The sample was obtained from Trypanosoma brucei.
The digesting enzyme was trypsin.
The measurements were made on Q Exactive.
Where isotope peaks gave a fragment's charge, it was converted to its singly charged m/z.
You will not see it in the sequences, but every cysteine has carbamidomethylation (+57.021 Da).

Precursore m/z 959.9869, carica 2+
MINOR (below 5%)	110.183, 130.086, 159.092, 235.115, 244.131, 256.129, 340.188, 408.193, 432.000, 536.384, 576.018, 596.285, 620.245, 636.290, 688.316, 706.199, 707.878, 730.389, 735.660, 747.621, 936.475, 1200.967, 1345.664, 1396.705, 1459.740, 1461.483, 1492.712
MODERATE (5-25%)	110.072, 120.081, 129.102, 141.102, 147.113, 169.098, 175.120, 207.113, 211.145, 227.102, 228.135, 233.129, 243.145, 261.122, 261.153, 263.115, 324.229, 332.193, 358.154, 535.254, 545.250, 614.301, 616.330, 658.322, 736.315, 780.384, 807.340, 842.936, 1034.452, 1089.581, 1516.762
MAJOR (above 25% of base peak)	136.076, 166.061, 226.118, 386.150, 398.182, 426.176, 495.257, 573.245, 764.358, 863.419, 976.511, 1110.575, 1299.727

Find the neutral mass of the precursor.
1917.959 Da. Working: subtract the proton mass 1.00728 from the m/z, then multiply by 2.

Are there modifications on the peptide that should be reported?
No.

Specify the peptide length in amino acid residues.
Residue count: 18.

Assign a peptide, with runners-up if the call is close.
FSPAGCPLLLVGATSWDK, probability 0.99

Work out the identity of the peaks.
120.081 -> imm F, 129.102 -> y1-H2O+, 130.086 -> y1-NH3+, 147.113 -> y1+, 159.092 -> imm W, 207.113 -> a2+, 226.118 -> internal PAG, 228.135 -> internal VGA, 244.131 -> y2-H2O+, 256.129 -> internal SPA, 324.229 -> internal PLL, 386.150 -> internal PAGC, 535.254 -> y4+, 596.285 -> internal PAGCPL, 620.245 -> b6+, 636.290 -> y5+, 730.389 -> y13++, 764.358 -> y7+, 842.936 -> y16++, 863.419 -> y8+, 976.511 -> y9+, 1089.581 -> y10+, 1299.727 -> y12+, 1459.740 -> y13+, 1516.762 -> y14+

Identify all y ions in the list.
y1, y4, y5, y7, y8, y9, y10, y12, y13, y14 and y16.

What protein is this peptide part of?
Poly(A) export protein, putative (Tb09.160.2360, Q38FF7), residues 29 to 46.

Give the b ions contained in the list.
b6.